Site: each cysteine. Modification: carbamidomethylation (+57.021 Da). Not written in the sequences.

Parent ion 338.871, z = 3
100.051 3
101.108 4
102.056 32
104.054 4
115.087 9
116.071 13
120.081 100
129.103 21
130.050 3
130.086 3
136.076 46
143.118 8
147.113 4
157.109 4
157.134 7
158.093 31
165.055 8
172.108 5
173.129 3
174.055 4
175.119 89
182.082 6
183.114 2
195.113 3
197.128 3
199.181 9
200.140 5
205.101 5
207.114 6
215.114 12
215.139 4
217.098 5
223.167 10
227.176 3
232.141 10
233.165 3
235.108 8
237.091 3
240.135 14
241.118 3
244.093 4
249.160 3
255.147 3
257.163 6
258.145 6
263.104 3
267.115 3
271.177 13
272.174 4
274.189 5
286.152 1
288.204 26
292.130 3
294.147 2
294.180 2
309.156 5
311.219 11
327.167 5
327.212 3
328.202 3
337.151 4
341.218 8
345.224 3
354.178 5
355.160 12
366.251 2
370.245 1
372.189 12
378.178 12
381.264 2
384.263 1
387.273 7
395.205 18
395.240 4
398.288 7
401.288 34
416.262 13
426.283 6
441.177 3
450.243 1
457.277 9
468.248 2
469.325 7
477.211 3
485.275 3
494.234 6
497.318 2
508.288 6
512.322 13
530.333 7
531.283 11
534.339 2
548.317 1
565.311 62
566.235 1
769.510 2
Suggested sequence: KENIELLR (99%)
Theoretical neutral mass: 1013.5869 Da; Bonds covered: 6 of 7; Source protein: OmpA-like domain-containing protein (HMPREF9195_02018, A0AA87NKH6); Residues: 262-269; Measured neutral mass: 1013.591 Da
Assignments: 101.11 = a1; 102.06 = imm(E); 157.11 = y1-H2O; 158.09 = y1-NH3; 175.12 = y1; 240.14 = b2-H2O; 241.12 = b2-NH3; 258.15 = b2; 271.18 = y2-NH3; 288.20 = y2; 354.18 = b3-H2O; 355.16 = b3-NH3; 372.19 = b3; 384.26 = y3-NH3; 401.29 = y3; 457.28 = a4; 468.25 = b4-NH3; 485.28 = b4; 512.32 = y4-H2O; 530.33 = y4

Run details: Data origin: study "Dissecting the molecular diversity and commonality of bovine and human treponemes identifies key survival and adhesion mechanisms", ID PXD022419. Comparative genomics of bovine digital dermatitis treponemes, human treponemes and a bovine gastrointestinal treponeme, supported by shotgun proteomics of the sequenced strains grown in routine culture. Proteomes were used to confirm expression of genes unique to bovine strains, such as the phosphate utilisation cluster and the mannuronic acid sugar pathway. The sample: organism: Treponema sp. T19; material: cell pellet. Proteolysis: trypsin. Instrument of acquisition: Q Exactive.